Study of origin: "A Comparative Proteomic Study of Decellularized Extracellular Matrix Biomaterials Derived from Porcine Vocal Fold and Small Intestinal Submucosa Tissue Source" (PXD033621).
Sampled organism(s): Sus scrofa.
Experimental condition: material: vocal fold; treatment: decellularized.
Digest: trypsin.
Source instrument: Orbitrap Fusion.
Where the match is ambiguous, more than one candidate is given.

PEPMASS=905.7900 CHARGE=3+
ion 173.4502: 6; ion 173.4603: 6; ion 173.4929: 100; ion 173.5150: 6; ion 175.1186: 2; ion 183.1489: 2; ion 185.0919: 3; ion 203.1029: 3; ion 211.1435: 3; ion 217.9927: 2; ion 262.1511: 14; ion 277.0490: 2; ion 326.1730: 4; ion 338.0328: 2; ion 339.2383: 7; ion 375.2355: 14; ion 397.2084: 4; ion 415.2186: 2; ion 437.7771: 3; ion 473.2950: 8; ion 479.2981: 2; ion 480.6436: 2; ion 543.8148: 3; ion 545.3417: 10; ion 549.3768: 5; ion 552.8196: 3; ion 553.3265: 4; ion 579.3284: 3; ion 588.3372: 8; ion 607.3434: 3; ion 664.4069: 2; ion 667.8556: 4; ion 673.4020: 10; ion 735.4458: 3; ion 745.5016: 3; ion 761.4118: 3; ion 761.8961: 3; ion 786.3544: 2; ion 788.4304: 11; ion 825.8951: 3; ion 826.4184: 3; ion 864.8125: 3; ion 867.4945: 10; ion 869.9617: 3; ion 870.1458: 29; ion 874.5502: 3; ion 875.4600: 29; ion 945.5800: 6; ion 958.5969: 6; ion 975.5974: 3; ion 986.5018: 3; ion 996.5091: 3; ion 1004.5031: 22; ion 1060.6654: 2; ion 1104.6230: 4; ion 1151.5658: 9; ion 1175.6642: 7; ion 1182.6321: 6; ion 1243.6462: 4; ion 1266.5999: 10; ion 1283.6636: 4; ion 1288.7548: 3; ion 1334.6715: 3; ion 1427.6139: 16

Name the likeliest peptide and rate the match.
ETPLKPLPVEALC[Carboxymethyl]DFESDQGLISR
Estimated confidence: 99%

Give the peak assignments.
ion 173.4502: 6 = none; ion 173.4603: 6 = none; ion 173.4929: 100 = none; ion 173.5150: 6 = none; ion 175.1186: 2 = y1; ion 183.1489: 2 = PL-CO internal; ion 185.0919: 3 = none; ion 203.1029: 3 = a2; ion 211.1435: 3 = PL internal; ion 217.9927: 2 = none; ion 262.1511: 14 = y2; ion 277.0490: 2 = C[Carboxymethyl]D internal; ion 326.1730: 4 = PVE internal; ion 338.0328: 2 = none; ion 339.2383: 7 = PLK internal; ion 375.2355: 14 = y3; ion 397.2084: 4 = PVEA internal; ion 415.2186: 2 = none; ion 437.7771: 3 = none; ion 473.2950: 8 = none; ion 479.2981: 2 = b9-H2O++; ion 480.6436: 2 = none; ion 543.8148: 3 = b10-H2O++; ion 545.3417: 10 = y5; ion 549.3768: 5 = PLKPL internal; ion 552.8196: 3 = b10++; ion 553.3265: 4 = b10++ M+1; ion 579.3284: 3 = b11-H2O++; ion 588.3372: 8 = b11++; ion 607.3434: 3 = PLPVEA internal; ion 664.4069: 2 = none; ion 667.8556: 4 = none; ion 673.4020: 10 = y6; ion 735.4458: 3 = none; ion 745.5016: 3 = none; ion 761.4118: 3 = none; ion 761.8961: 3 = none; ion 786.3544: 2 = none; ion 788.4304: 11 = y7; ion 825.8951: 3 = none; ion 826.4184: 3 = none; ion 864.8125: 3 = none; ion 867.4945: 10 = none; ion 869.9617: 3 = none; ion 870.1458: 29 = none; ion 874.5502: 3 = none; ion 875.4600: 29 = y8; ion 945.5800: 6 = none; ion 958.5969: 6 = none; ion 975.5974: 3 = b9; ion 986.5018: 3 = y9-H2O; ion 996.5091: 3 = none; ion 1004.5031: 22 = y9; ion 1060.6654: 2 = none; ion 1104.6230: 4 = b10; ion 1151.5658: 9 = y10; ion 1175.6642: 7 = b11; ion 1182.6321: 6 = none; ion 1243.6462: 4 = none; ion 1266.5999: 10 = y11; ion 1283.6636: 4 = none; ion 1288.7548: 3 = b12; ion 1334.6715: 3 = none; ion 1427.6139: 16 = y12

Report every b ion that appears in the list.
b9, b10, b11 and b12.

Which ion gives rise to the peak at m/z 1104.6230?
m/z 1104.6230 is b10: the first 10 residues (ETPLKPLPVE), charge 1+.